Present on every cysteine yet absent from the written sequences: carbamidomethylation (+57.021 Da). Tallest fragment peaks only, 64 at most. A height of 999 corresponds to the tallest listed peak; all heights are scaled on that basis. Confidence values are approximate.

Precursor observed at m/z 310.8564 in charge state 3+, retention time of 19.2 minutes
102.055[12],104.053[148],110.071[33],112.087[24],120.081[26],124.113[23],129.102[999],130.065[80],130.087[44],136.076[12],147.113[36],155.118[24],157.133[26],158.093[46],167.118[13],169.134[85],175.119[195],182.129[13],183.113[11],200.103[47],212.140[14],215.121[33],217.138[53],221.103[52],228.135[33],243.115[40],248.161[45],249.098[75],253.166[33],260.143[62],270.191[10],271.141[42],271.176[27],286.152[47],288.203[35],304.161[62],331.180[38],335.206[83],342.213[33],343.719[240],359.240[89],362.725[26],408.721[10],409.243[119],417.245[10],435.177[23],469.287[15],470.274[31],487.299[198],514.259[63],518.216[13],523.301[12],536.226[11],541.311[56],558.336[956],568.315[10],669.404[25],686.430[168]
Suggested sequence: IMKAQALR
Probability correct: 99%
Calculated mass: 929.5481 Da; Error: -0.7 ppm; Matched intensity: 57%; Neutral mass: 929.547 Da
Peak labels: 175.119 y1 +R | 288.203 y2 +L | 359.240 y3 +A | 487.299 y4 +Q | 558.336 y5 +A | 686.430 y6 +K | 343.719 y6 2+ | 409.243 y7 2+ +M | 158.093 y1-NH3 | 270.191 y2-H2O | 271.176 y2-NH3 | 342.213 y3-NH3 | 469.287 y4-H2O | 470.274 y4-NH3 | 541.311 y5-NH3 | 669.404 y6-NH3 | 335.206 y6-NH3 2+ | 217.138 a2 | 200.103 AQ internal | 260.143 MK internal | 271.141 AQA internal | 331.180 MKA internal | 104.053 imm. M | 112.087 imm. R-NH3

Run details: The sample material stems from Homo sapiens. Recorded for this sample: material: UPS1 protein standard spike-in; dose: 300 fmol UPS1; method: Q Exactive shotgun LC-MS/MS. enzyme=trypsin. Method used for fragmentation: HCD.